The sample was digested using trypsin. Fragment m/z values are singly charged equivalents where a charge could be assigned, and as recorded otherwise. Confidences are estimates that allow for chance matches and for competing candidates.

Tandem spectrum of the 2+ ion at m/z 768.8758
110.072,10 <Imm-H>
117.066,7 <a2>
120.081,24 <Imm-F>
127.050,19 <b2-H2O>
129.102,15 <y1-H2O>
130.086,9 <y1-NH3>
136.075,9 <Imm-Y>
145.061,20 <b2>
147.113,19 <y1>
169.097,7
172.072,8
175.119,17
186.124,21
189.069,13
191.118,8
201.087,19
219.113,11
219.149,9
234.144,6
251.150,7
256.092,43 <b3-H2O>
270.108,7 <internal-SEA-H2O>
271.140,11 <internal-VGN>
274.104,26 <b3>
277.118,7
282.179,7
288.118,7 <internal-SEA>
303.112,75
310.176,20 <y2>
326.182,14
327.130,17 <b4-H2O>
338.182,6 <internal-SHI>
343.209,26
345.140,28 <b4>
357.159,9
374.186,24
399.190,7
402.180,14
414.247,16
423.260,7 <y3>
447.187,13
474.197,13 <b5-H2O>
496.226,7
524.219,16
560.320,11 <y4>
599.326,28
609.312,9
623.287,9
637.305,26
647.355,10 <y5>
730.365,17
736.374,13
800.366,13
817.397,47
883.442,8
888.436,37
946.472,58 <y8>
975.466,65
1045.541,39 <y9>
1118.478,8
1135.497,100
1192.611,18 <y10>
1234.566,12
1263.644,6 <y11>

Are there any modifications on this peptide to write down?
No modifications to list.

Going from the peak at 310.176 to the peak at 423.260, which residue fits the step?
The observed gap, 113.084, agrees with the residue mass of leucine or isoleucine (L/I), 113.084.

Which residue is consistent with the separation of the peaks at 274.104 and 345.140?
That is a gap of 71.036, so it matches alanine (A) (residue mass 71.037).

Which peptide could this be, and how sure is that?
GSEAFVGNQSHIYK
Confidence: 99%

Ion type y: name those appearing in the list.
y1, y2, y3, y4, y5, y8, y9, y10 and y11.

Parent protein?
Uncharacterized protein LOC118264006 isoform X1 (LOC118264006, A0A9R0E897, Spodoptera frugiperda), residues 77 to 90 (not unique: other genes encoding it, 1).